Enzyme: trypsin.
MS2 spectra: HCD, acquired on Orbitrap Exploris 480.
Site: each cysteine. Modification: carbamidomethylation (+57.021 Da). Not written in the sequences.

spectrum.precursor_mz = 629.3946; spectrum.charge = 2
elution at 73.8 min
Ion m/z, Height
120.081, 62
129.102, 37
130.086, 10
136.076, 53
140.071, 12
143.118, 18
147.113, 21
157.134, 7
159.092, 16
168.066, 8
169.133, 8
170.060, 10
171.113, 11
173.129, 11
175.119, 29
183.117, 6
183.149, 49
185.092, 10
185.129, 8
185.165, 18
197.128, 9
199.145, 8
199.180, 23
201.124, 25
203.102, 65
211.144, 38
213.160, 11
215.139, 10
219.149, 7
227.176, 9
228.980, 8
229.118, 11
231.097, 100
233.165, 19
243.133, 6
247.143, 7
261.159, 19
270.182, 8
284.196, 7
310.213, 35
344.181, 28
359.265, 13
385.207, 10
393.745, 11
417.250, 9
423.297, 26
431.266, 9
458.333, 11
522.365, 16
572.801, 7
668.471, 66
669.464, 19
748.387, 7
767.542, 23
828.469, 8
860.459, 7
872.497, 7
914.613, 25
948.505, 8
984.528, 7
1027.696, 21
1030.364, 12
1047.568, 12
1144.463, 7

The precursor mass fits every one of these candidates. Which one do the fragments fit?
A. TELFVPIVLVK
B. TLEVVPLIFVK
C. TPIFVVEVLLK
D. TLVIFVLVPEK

Choice A (TELFVPIVLVK). Count the b and y ions that match: 9 for A, 5 for B, 1 for C and 2 for D.

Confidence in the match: confident
Marked peaks:
| m/z | ion |
|---|---|
| 120.081 | F immonium |
| 129.102 | y1-18 |
| 130.086 | y1-17 |
| 147.113 | y1 |
| 203.102 | a2 |
| 231.097 | b2 |
| 310.213 | internal VPI |
| 344.181 | b3 |
| 359.265 | y3 |
| 423.297 | internal PIVL |
| 458.333 | y4 |
| 522.365 | internal PIVLV |
| 668.471 | y6 |
| 767.542 | y7 |
| 914.613 | y8 |
| 1027.696 | y9 |